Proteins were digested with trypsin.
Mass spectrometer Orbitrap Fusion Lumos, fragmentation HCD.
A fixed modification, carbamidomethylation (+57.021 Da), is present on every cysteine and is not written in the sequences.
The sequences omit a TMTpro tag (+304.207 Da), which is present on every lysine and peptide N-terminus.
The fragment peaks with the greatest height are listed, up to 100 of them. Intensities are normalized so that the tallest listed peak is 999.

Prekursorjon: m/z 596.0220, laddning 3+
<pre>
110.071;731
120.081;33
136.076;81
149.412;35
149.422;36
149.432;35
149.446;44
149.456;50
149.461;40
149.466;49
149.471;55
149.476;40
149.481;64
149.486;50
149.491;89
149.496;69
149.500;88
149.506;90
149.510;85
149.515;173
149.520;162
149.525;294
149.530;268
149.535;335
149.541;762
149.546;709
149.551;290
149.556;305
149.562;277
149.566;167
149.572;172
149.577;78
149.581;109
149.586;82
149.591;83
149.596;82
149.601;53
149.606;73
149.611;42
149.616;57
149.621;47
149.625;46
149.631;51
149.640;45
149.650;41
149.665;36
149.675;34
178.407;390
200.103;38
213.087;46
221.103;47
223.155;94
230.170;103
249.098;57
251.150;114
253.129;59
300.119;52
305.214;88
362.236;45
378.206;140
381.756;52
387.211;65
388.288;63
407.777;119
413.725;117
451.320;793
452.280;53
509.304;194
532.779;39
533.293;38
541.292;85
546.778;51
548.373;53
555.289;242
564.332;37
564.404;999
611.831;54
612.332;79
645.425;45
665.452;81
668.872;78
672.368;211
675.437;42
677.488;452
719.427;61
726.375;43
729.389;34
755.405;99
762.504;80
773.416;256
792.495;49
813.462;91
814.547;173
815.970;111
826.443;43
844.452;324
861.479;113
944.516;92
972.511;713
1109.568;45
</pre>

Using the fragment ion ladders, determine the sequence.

Given a precursor m/z of 596.0220 and a charge of 3+, the neutral mass equals 1785.044 Da.

Reading from the C-terminal end, the y series starts at water plus a proton (19.018):
y1 451.320: +432.302 = K(+304.21)
y2 564.404: +113.084 = L/I
y3 677.488: +113.084 = L/I
y4 814.547: +137.059 = H
Step from the last y ion to MH+: 971.50 = a gap of unknown composition

b ladder as read from the N-terminus, with a proton (1.007) as the base:
b1 362.236: +361.229 = G with the terminal +304.21
b2 509.304: +147.068 = F
b3 672.368: +163.064 = Y
b4 773.416: +101.048 = T
b5 844.452: +71.036 = A
b6 972.511: +128.059 = Q
b7 1109.568: +137.057 = H
From the final b ion to the whole peptide (MH+ minus water): 658.47 = a gap of unknown composition

GFYTAQHLLK matches; calculated mass 1785.043 Da. The steps do not tell L from I, so the letters chosen there are not shown by the ladders.

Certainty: almost certain, 99%
Peak identities:
m/z 451.32: y1
m/z 564.40: y2
m/z 677.49: y3
m/z 814.55: y4
m/z 407.78: y4(2+)
m/z 362.24: b1
m/z 509.30: b2
m/z 672.37: b3
m/z 773.42: b4
m/z 844.45: b5
m/z 972.51: b6
m/z 1109.57: b7
m/z 555.29: b7(2+)
m/z 611.83: b8(2+)
m/z 755.41: b4-H2O
m/z 826.44: b5-H2O
m/z 546.78: b7-NH3(2+)
m/z 944.52: a6
m/z 110.07: imm(H)
m/z 120.08: imm(F)
m/z 136.08: imm(Y)
m/z 305.21: whole tag
m/z 612.33: b8(2+) isotope